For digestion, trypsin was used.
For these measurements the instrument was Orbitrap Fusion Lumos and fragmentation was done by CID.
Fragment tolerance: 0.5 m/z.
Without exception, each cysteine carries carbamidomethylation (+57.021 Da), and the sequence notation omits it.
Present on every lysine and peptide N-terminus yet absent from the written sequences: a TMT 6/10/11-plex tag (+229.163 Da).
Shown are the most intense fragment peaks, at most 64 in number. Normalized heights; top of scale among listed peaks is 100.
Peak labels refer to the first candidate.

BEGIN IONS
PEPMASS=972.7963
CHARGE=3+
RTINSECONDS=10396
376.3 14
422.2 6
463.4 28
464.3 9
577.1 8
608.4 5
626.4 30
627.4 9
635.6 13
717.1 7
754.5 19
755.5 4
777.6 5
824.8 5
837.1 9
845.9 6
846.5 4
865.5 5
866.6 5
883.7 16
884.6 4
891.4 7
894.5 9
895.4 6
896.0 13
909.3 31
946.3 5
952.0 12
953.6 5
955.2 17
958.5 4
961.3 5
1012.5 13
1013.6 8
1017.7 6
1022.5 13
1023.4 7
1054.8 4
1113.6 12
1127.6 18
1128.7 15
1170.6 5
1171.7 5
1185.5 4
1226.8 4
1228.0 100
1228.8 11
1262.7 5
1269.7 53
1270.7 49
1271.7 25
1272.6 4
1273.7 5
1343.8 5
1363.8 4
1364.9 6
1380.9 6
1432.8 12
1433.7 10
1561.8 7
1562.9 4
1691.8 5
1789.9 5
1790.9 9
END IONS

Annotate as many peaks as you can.
376.3 -> y1, 463.4 -> y2, 464.3 -> y2 isotope, 608.4 -> y3-18, 626.4 -> y3, 627.4 -> y3 isotope, 635.6 -> b9^2+, 717.1 -> b10^2+, 754.5 -> y4, 755.5 -> y4 isotope, 837.1 -> b12-18^2+, 845.9 -> b12^2+, 883.7 -> y5, 884.6 -> y5 isotope, 1012.5 -> y6 or b6, 1113.6 -> b7, 1127.6 -> y7, 1128.7 -> y7 isotope, 1170.6 -> b8, 1226.8 -> y8, 1228.0 -> b18^2+, 1269.7 -> b9, 1270.7 -> b9 isotope, 1432.8 -> b10, 1433.7 -> b10 isotope, 1561.8 -> b11, 1562.9 -> b11 isotope, 1789.9 -> b13

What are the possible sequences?
YEVEDFTGVYEEVDEEQYSK - 0.99